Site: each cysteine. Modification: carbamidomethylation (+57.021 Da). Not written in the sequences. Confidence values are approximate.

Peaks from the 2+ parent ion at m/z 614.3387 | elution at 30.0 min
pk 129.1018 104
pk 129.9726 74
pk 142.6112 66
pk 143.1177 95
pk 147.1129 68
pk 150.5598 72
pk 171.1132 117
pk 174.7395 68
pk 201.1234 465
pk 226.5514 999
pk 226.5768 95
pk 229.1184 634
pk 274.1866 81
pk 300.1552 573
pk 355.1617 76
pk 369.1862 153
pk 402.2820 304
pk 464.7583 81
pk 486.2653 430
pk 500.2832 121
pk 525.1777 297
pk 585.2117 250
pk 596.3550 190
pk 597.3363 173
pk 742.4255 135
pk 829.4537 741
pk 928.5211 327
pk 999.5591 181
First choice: DLAVSQPDRVK
Posterior probability: 99%
Modifications: none | Molecular formula: C52H90N16O18 | Calculated monoisotopic mass: 1226.6619 Da | Error: +0.8 ppm | Intensity explained: 63% | Backbone bonds with an ion: 6 of 10 | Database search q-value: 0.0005 | Source protein: fumarate reductase (NADH) (FOMPIDRAFT_1025451, S8FCR1) | Position in protein: 142-152 | Observed mass: 1226.663 Da | Specificity: one end was not made by the enzyme | Order not fixed by the main ion series: D1-L2, Q6-D8, R9-V10
Fragment assignments:
- y1 +K, 147.1129
- y3 +RV, 402.2820
- y6 +QPD, 742.4255
- y7 +S, 829.4537
- y8 +V, 928.5211
- y9 +A, 999.5591
- y9^2, 500.2832
- b2 +DL, 229.1184
- b3 +A, 300.1552
- y1-H2O, 129.1018
- y5-H2O, 596.3550
- y5-NH3, 597.3363
- a2, 201.1234
- AV-CO internal, 143.1177
- AV internal, 171.1132
- PDR internal, 369.1862

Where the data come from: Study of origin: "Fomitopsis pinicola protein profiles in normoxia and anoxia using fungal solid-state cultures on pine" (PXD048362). The sample was sourced from Fomitopsis pinicola. The digest was prepared with trypsin. Analysis was carried out on Orbitrap Exploris 480.